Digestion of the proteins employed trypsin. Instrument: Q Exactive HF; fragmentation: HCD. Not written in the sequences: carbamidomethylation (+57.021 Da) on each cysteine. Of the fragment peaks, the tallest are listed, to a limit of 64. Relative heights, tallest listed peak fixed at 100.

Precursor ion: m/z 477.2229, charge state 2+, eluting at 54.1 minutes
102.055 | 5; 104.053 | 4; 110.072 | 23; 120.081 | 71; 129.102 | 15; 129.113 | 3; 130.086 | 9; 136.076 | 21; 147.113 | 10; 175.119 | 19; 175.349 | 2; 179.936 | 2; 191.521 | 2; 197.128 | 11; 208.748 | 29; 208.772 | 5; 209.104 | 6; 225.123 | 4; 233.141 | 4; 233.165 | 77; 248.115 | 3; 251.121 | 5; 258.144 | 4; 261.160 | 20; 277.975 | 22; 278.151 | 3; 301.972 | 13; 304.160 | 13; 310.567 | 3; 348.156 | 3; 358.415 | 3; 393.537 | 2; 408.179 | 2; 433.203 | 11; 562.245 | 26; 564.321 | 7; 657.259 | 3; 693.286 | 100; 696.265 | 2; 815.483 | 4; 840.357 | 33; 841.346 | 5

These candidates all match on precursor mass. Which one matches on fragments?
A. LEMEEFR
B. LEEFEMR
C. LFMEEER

The peptide is LFMEEER (C).

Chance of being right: 99%
Marked peaks:
y1 +R 175.119
y2 +E 304.160
y3 +E 433.203
y4 +E 562.245
y5 +M 693.286
y6 +F 840.357
b2 +LF 261.160
a2 233.165
imm E 102.055
imm M 104.053
imm F 120.081
imm R 129.113